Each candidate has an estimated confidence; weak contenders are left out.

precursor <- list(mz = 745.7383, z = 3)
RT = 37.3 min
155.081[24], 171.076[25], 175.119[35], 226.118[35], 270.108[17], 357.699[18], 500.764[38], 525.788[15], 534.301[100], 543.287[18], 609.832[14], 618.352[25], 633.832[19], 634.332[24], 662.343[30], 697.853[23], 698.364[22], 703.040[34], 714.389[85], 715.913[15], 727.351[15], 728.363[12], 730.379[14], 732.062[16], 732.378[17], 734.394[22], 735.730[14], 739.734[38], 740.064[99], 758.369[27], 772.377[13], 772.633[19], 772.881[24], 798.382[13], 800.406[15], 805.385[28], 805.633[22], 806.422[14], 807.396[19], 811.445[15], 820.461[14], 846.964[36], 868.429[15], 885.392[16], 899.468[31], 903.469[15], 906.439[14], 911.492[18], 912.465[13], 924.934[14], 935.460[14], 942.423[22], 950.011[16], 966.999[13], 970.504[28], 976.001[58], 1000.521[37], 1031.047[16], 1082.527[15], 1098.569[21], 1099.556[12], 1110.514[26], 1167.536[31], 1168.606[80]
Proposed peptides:
#1 KREEAPSLRPAPPPISGGGYR (high, 99%)
Molecular formula: C98H159N31O29; Monoisotopic mass: 2234.1920 Da; Mass error: +0.5 ppm; Intensity explained: 44%; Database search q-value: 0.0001; Species: Homo sapiens
Peak identities:
155.081[24] = ?, 171.076[25] = ?, 175.119[35] = y1, 226.118[35] = ?, 270.108[17] = ?, 357.699[18] = ?, 500.764[38] = y10++, 525.788[15] = b9-NH3++, 534.301[100] = b9++, 543.287[18] = b4, 609.832[14] = b11-NH3++, 618.352[25] = b11++, 633.832[19] = ?, 634.332[24] = ?, 662.343[30] = ?, 697.853[23] = ?, 698.364[22] = ?, 703.040[34] = y20+++, 714.389[85] = ?, 715.913[15] = ?, 727.351[15] = ?, 728.363[12] = ?, 730.379[14] = ?, 732.062[16] = ?, 732.378[17] = ?, 734.394[22] = ?, 735.730[14] = ?, 739.734[38] = precursor-H2O+++, 740.064[99] = precursor-NH3+++, 758.369[27] = ?, 772.377[13] = ?, 772.633[19] = ?, 772.881[24] = ?, 798.382[13] = ?, 800.406[15] = ?, 805.385[28] = ?, 805.633[22] = ?, 806.422[14] = y8, 807.396[19] = ?, 811.445[15] = y16++, 820.461[14] = b15++, 846.964[36] = y17++, 868.429[15] = ?, 885.392[16] = ?, 899.468[31] = ?, 903.469[15] = y9, 906.439[14] = ?, 911.492[18] = b8, 912.465[13] = ?, 924.934[14] = ?, 935.460[14] = ?, 942.423[22] = ?, 950.011[16] = ?, 966.999[13] = y19-H2O++, 970.504[28] = ?, 976.001[58] = y19++, 1000.521[37] = y10, 1031.047[16] = b20++, 1082.527[15] = ?, 1098.569[21] = ?, 1099.556[12] = ?, 1110.514[26] = ?, 1167.536[31] = ?, 1168.606[80] = y12

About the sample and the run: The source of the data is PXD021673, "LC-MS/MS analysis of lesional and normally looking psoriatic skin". organism=Homo sapiens. Recorded for this sample: material: healthy skin; clinical group: healthy volunteer. Proteolysis was carried out with trypsin. Instrument used: Q Exactive. Fragmentation used: HCD.